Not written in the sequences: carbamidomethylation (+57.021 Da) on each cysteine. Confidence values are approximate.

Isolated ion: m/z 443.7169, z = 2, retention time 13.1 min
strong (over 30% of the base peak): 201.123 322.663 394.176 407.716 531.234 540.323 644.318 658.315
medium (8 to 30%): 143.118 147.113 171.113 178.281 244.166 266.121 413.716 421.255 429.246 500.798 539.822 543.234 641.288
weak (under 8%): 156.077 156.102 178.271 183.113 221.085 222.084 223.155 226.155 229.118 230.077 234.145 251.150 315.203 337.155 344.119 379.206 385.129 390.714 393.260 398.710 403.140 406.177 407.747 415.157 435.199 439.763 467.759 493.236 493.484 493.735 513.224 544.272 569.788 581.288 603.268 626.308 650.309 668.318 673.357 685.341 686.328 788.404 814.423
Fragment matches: y1 at 147.113; y2 at 244.166; y3 at 315.203; y4 at 429.246; y5 at 544.272; y6 at 658.315; b2 at 229.118; y2-H2O at 226.155; y6-NH3 at 641.288; a2 at 201.123; int. NDN at 344.119; int. NDNA at 415.157
Leading candidate: DINDNAPK
Reliability: very strong, 99%
Calculated mass: 885.4192 Da
Precursor mass error: +0.0 ppm
Explained intensity: 27%
Neutral mass: 885.419 Da
Residues whose order the peaks leave open: D1-I2

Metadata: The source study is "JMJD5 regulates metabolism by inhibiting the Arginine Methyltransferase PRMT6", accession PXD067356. Species listed for the study: Homo sapiens and Mus musculus. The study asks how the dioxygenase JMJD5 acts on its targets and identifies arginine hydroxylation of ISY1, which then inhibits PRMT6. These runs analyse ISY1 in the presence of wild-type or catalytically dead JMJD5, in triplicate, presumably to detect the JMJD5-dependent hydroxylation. Experimental condition: genotype: JMJD5 wild type. Protease: trypsin. Spectra were acquired by HCD fragmentation; the instrument was Orbitrap Fusion Lumos.